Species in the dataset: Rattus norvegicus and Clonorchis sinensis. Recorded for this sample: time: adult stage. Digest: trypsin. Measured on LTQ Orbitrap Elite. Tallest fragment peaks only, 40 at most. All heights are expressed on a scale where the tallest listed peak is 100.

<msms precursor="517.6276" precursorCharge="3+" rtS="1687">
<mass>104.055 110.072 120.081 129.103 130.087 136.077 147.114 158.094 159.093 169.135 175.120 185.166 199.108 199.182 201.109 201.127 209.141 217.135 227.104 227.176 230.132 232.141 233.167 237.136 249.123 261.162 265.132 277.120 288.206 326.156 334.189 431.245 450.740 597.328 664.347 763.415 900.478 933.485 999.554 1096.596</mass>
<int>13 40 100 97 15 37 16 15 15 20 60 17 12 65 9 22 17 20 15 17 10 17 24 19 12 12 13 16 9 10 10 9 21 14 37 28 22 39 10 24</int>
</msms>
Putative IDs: {"LIMPPVHVFGVEGR": 0.99}
Modified residues: none
Chemical formula: C72H115N19O17S
Precursor error: +11.0 ppm
Backbone bonds with an ion: 9 of 13
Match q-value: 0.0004
Precursor neutral mass: 1549.861 Da
Stretches of unproven order: F9-E12
Peak labels: 104.055 is imm M | 110.072 is imm H | 120.081 is imm F | 158.094 is y1-NH3 | 175.120 is y1 | 199.182 is a2 | 209.141 is internal VH-CO | 227.176 is b2 | 232.141 is y2 | 237.136 is internal VH | 326.156 is internal MPP | 334.189 is internal PVH | 431.245 is internal PPVH | 450.740 is y8²⁺ | 597.328 is y11²⁺ | 664.347 is y6 | 763.415 is y7 | 900.478 is y8 | 999.554 is y9 | 1096.596 is y10